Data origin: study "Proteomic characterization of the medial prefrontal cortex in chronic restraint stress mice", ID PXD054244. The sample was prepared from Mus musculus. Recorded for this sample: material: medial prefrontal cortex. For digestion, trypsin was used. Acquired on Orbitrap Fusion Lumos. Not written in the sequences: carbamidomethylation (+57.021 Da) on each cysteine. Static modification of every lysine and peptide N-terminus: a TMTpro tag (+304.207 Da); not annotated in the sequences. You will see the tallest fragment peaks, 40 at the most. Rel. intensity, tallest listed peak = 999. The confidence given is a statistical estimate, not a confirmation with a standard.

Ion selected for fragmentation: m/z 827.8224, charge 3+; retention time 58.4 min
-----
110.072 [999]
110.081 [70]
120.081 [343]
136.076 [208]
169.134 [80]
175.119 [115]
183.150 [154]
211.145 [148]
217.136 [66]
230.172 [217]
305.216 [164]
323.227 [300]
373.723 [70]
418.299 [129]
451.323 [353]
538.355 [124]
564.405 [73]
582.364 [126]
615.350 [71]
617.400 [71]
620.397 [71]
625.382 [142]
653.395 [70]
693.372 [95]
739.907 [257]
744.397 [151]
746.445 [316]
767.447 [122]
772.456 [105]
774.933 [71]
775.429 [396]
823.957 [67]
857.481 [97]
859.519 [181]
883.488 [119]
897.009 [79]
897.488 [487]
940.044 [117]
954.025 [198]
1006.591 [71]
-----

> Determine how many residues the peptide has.
The peptide is 17 residues long.

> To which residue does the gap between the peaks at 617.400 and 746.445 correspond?
The residue mass of glutamate (E) is 129.043, which matches the gap of 129.045.

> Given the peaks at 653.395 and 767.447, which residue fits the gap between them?
The observed gap, 114.052, agrees with the residue mass of asparagine (N), 114.043.

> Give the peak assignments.
451.323 → y1 +K
582.364 → y2 +M
653.395 → y3 +A
767.447 → y4 +N
617.400 → b3 +AQL
746.445 → b4 +E
859.519 → b5 +L
1006.591 → b6 +F
120.081 → Imm-F
305.216 → tag ion

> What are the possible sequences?
AQLELFSQPLLVANAMK
Probability correct: 0.99

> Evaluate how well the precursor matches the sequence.
Calculation gives m/z 827.8180, hence an error of +5.3 ppm.

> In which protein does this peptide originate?
Hyccin 2 (Hycc2, Q8C729), residues 267 to 283.